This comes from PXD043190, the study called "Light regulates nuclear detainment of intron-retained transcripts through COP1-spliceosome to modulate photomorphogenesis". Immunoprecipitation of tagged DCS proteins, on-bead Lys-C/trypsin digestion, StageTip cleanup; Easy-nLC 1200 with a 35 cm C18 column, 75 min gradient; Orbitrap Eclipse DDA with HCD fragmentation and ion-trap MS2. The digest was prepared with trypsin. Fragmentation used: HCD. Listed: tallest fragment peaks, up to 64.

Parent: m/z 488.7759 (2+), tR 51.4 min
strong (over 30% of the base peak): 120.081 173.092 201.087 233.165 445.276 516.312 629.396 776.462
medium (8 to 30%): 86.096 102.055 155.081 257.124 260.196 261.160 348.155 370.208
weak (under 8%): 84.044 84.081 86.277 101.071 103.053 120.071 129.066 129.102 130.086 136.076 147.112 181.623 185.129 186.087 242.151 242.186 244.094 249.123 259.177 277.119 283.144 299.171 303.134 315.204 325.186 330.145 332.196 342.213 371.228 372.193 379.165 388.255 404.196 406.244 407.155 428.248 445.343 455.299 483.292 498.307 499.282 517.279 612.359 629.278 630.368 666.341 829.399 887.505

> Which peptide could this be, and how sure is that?
AEFIAGQLK
Match confidence: 0.99

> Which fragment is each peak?
Imm-E-H2O	84.044
Imm-K-NH3	84.081
Imm-L/I	86.096
Imm-Q	101.071
Imm-E	102.055
Imm-F	120.081
int. AG	129.066
y1-H2O	129.102
y1-NH3	130.086
y1	147.112
a2	173.092
int. IA	185.129
int. GQ	186.087
b2	201.087
int. FI-CO	233.165
int. QL	242.151
y2-H2O	242.186
int. EF-CO	249.123
int. AGQ	257.124
y2	260.196
int. FI	261.160
int. EF	277.119
int. GQL	299.171
y6^2	315.204
b3-H2O	330.145
int. FIA	332.196
b3	348.155
int. IAGQ	370.208
y3-NH3	371.228
y3	388.255
y4-NH3	428.248
y4	445.276
y5-NH3	499.282
y5	516.312
y6	629.396
y7	776.462

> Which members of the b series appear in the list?
b2 and b3.

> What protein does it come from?
Small ribosomal subunit protein uS3c (rps3, P56798), residues 128 to 136.

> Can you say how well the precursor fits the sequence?
The deviation from the calculated m/z of 488.7767 is -1.7 ppm.

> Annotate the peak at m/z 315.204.
Ion y6^2 is the peak at m/z 315.204: the last 6 residues (IAGQLK), charge 2+.